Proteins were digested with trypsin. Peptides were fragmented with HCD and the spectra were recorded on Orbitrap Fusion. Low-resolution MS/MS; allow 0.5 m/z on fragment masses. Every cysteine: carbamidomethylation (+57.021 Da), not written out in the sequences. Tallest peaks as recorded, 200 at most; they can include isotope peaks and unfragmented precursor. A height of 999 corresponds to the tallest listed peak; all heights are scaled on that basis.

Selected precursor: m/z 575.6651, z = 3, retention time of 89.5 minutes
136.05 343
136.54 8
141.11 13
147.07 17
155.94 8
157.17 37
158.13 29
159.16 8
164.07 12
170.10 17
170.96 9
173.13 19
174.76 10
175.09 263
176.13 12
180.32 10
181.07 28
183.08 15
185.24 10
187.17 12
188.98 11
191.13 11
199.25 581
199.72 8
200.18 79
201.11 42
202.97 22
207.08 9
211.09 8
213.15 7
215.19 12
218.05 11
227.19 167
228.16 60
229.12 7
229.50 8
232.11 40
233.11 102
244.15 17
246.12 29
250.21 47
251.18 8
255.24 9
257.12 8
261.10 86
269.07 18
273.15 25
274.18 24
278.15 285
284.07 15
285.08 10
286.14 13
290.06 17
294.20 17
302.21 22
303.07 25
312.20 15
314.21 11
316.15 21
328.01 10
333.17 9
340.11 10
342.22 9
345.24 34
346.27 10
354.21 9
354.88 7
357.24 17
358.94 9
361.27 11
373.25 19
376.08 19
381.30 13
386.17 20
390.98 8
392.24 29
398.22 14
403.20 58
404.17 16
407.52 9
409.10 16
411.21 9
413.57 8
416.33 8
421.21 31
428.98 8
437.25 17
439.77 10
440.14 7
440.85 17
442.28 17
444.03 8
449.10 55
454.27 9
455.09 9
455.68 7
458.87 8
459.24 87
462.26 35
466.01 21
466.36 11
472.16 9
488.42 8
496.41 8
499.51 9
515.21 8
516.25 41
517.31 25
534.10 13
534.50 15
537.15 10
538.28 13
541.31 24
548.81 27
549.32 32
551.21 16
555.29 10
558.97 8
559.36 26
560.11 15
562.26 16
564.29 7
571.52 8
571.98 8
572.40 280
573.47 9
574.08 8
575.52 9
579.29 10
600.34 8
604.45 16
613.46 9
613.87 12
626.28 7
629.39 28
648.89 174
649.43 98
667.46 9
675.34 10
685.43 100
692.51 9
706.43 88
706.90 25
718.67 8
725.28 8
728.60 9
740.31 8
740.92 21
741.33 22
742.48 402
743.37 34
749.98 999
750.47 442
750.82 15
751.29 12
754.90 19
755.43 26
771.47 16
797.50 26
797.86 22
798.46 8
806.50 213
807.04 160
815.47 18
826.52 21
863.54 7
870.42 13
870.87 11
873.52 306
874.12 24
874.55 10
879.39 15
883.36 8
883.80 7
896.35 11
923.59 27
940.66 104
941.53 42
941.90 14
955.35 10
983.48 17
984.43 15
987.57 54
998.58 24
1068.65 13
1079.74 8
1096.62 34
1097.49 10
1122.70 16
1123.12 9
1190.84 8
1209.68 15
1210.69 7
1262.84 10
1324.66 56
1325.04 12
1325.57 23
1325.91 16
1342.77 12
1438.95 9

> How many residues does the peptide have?
15 amino acid residues.

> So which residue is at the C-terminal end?
Arginine (R)

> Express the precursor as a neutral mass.
1723.973 Da, found by subtracting 1.00728 from the m/z and multiplying the difference by 3.

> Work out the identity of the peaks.
175.09	y1+
403.20	y3+
516.25	y4+
742.48	y6+
940.66	y8+
648.89	y11++
706.43	y12++
749.98	y13++
806.50	y14++
227.19	b2+
157.17	y1-H2O+
273.15	y2-NH3+
826.52	y7-NH3+
923.59	y8-NH3+
740.92	y13-H2O++
797.50	y14-H2O++
199.25	a2+
404.17	y3+ 13C
743.37	y6+ 13C
941.53	y8+ 13C

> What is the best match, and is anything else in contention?
ILSDAERPTLLILDR
How sure: 99%

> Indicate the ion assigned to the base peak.
The ion y13++ gives the peak at m/z 749.98; it corresponds to the last 13 residues (SDAERPTLLILDR), charge 2+.

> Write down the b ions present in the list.
b2.

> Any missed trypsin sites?
Missed cleavages: none.

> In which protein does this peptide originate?
Sec1-like protein (AB1Y20_000015, A0AB34K790), residues 277 to 291.